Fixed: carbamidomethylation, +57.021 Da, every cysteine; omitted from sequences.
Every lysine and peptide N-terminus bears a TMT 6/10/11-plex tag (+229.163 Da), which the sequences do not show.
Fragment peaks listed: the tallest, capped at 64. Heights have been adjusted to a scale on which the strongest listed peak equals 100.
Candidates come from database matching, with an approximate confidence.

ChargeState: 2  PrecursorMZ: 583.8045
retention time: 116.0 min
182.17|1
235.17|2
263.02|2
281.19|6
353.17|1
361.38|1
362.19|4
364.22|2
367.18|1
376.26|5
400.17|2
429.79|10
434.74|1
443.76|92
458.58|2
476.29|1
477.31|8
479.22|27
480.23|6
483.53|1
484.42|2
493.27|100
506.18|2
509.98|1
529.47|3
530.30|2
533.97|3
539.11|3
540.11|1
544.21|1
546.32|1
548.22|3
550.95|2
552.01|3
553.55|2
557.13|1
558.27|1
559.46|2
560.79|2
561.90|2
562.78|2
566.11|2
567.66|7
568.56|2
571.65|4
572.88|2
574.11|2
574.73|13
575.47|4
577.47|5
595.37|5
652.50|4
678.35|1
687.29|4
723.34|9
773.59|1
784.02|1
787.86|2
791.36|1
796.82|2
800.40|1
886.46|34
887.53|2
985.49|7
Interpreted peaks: [(281.19, "y2"), (362.19, "b5^2+"), (443.76, "b6^2+"), (493.27, "b7^2+"), (574.73, "p-H2O^2+"), (577.47, "b3-H2O"), (595.37, "b3"), (652.50, "b4"), (687.29, "y6"), (723.34, "b5"), (886.46, "b6"), (887.53, "b6 iso1"), (985.49, "b7")]
Call: HIDGAYVY - confident, 99%
PTMs: only the fixed ones | Precursor error: -2.2 ppm | Bonds covered: 6 of 7 | Source protein: Aldo-keto reductase family 1 member D1 (Akr1d1, P31210) | Observed mass: 1165.594 Da | Order not shown by the fragments: H1-I2

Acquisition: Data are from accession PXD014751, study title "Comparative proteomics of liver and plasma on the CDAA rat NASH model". Organism(s): Rattus norvegicus. Digestion protease: trypsin. Tandem mass spectra were obtained on Orbitrap Fusion Lumos by means of CID fragmentation. Fragment masses are of low resolution, good to about 0.5 m/z.